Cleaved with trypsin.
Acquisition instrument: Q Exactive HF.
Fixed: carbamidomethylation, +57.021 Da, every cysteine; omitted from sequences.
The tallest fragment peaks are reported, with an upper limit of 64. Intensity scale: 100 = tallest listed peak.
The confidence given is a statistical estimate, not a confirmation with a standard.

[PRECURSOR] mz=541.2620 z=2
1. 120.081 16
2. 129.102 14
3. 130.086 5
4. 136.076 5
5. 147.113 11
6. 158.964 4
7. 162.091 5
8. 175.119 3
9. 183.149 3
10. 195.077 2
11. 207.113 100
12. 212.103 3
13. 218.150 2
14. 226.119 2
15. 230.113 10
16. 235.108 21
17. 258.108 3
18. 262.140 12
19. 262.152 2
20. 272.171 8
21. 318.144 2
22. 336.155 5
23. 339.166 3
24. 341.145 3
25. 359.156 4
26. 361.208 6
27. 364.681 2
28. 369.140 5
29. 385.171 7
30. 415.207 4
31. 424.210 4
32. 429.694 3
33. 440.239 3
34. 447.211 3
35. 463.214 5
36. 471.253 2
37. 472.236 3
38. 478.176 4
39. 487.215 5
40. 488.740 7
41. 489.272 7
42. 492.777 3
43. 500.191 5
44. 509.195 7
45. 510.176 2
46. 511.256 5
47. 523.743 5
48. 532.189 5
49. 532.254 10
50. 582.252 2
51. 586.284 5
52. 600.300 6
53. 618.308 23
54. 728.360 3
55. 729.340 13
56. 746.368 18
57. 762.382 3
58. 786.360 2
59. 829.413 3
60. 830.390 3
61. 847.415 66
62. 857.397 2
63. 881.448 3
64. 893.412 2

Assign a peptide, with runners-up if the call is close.
SFTQEQVDK
Certainty: 0.99
Not ruled out: none

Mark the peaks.
m/z 147.113: y1+
m/z 262.140: y2+
m/z 361.208: y3+
m/z 489.272: y4+
m/z 618.308: y5+
m/z 746.368: y6+
m/z 847.415: y7+
m/z 424.210: y7++
m/z 235.108: b2+
m/z 336.155: b3+
m/z 129.102: y1-H2O+
m/z 130.086: y1-NH3+
m/z 471.253: y4-H2O+
m/z 472.236: y4-NH3+
m/z 600.300: y5-H2O+
m/z 728.360: y6-H2O+
m/z 729.340: y6-NH3+
m/z 364.681: y6-H2O++
m/z 830.390: y7-NH3+
m/z 415.207: y7-H2O++
m/z 488.740: y8-H2O++
m/z 318.144: b3-H2O+
m/z 207.113: a2+
m/z 532.254: prec-H2O++
m/z 212.103: internal-TQ-H2O
m/z 230.113: internal-TQ
m/z 258.108: internal-QE
m/z 341.145: internal-TQE-H2O
m/z 359.156: internal-TQE
m/z 487.215: internal-TQEQ
m/z 120.081: immonium F